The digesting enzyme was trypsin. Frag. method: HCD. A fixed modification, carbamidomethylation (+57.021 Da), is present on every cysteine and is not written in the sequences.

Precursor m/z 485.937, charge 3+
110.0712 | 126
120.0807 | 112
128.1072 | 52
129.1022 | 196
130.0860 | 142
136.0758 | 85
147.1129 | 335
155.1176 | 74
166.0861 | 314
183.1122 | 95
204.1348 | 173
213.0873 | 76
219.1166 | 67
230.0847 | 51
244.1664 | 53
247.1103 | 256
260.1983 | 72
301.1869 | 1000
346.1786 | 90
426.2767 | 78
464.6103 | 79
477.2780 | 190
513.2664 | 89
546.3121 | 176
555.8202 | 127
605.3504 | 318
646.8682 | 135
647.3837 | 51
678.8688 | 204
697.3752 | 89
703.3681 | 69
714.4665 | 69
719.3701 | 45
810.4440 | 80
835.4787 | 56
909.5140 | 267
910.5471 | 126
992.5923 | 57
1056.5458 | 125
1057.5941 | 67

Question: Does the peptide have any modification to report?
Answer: Yes. To be listed: oxidation on M2.

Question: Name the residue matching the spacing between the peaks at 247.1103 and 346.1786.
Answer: The spacing of 99.0683 matches valine (V), whose residue mass is 99.0684.

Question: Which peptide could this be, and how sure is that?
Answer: VM(+15.99)VITRNLPDPGK [confident, 99%]

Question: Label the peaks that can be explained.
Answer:
* 129.1022 = y1-18
* 130.0860 = y1-17
* 147.1129 = y1
* 183.1122 = b2-64
* 204.1348 = y2
* 213.0873 = int(PD)
* 219.1166 = a2
* 247.1103 = b2
* 301.1869 = y3
* 346.1786 = b3
* 513.2664 = y5
* 555.8202 = y10^2
* 605.3504 = y11^2
* 646.8682 = y12-64^2
* 678.8688 = y12^2